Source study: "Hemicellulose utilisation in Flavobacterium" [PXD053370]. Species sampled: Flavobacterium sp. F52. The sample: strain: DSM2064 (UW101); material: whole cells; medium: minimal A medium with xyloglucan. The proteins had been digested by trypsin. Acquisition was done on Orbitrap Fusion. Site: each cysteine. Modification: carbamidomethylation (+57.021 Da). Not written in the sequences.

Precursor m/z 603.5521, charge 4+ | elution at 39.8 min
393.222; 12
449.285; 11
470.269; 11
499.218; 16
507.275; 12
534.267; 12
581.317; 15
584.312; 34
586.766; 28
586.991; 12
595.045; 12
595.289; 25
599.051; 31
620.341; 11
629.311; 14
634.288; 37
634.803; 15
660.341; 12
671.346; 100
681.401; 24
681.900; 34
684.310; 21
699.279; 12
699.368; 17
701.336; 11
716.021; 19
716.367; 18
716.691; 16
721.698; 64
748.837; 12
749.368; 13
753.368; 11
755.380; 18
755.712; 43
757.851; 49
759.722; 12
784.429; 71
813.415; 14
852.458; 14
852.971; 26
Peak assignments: 470.269 y4, 584.312 y5, 671.346 y6, 784.429 y7, 620.341 y11^2+, 699.368 y13^2+, 813.415 y15^2+, 721.698 y20^3+, 755.380 y21^3+, 586.766 b11^2+, 757.851 b14^2+, 755.712 b21^3+, 499.218 b9-NH3^2+, 634.803 b12-NH3^2+, 748.837 b14-H2O^2+, 599.051 p-H2O^4+
Interpretation: FTNATHNLDGTLNDLLSNVSHK
P(correct): 99%
Could also be: n/a
Theoretical neutral mass: 2410.1877 Da; Precursor error: -3.5 ppm; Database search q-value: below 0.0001; Residues the ladder does not order: N3-N7, L8-D9, G10-T11, L12-D14, V19-H21